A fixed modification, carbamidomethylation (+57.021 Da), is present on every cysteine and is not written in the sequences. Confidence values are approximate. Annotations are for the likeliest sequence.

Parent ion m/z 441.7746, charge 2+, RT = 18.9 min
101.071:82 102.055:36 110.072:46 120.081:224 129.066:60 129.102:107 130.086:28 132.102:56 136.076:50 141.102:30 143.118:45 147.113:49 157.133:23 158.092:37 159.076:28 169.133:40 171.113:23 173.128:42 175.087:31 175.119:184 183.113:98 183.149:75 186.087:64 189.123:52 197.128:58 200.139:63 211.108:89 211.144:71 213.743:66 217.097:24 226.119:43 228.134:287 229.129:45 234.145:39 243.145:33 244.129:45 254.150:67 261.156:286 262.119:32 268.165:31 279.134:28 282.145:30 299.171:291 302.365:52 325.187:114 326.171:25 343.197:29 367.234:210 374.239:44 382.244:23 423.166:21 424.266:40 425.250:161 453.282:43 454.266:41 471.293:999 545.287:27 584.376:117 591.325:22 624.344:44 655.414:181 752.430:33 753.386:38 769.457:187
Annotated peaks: y1 +K = 147.113; y2 +N = 261.156; y3 +I = 374.239; y4 +P = 471.293; y5 +I = 584.376; y6 +A = 655.414; y7 +N = 769.457; b2 +IN = 228.134; b3 +A = 299.171; y1-H2O = 129.102; y1-NH3 = 130.086; y2-H2O = 243.145; y2-NH3 = 244.129; y4-H2O = 453.282; y4-NH3 = 454.266; y7-NH3 = 752.430; b2-NH3 = 211.108; b3-NH3 = 282.145; a2 = 200.139; internal NA-CO = 158.092; internal IP-CO = 183.149; internal NA = 186.087; internal IP = 211.144; internal PIN = 325.187
Best candidate: INAIPINK
P(correct): 0.99
Modifications: none | Formula: C40H71N11O11 | Monoisotopic mass: 881.5335 Da | Mass error: +1.4 ppm | Intensity explained: 59% | Cleavages seen: 7 of 7 | Precursor neutral mass: 881.535 Da | Order not shown by the fragments: none

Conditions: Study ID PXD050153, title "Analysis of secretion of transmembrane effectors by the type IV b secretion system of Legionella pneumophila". The biological material was derived from Legionella pneumophila. Sucrose gradient membrane fractionation into 12 fractions, optional 8 M urea extraction, SDS-PAGE, in-gel trypsin/chymotrypsin digestion; Easy-nLC 1200 reversed phase 57 or 87 min gradient, Q Exactive HF data-dependent HCD. The peptides result from digestion with trypsin. The technique used to fragment the peptides was HCD.